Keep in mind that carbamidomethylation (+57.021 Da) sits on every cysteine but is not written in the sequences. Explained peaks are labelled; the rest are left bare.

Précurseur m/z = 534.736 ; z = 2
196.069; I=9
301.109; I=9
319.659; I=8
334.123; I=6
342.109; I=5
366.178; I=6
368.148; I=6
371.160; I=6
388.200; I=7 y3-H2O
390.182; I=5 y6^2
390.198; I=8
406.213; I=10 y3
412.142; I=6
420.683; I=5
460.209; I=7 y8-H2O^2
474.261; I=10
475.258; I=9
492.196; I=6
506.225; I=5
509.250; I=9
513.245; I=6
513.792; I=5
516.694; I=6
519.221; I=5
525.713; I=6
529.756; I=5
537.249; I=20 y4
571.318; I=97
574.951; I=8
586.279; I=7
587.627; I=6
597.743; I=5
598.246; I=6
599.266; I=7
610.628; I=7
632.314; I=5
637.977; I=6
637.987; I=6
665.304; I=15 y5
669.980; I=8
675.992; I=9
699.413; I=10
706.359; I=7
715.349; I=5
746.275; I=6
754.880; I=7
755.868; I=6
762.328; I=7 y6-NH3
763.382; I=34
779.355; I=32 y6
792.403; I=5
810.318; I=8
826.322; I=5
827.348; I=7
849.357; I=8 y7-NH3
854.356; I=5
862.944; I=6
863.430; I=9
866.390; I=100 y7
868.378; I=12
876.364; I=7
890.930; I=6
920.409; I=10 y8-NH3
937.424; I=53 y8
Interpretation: MASNQMQMK
Match confidence: confident, 99%
Close rivals: -
Elemental formula: C41H73N13O14S3 | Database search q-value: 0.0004 | Protein's organism: Candidatus Lokiarchaeum | Neutral mass: 1067.457 Da

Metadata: The sample material stems from Candidatus Lokiarchaeum ossiferum. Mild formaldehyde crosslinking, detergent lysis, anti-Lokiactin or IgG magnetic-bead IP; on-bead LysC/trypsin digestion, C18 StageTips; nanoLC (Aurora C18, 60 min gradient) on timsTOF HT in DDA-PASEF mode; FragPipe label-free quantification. Sample details: material: formaldehyde-crosslinked cell lysate; treatment: IgG beads (control); extract: immunoprecipitation, on-bead digest. The protease here was trypsin. Analysis was carried out on timsTOF HT.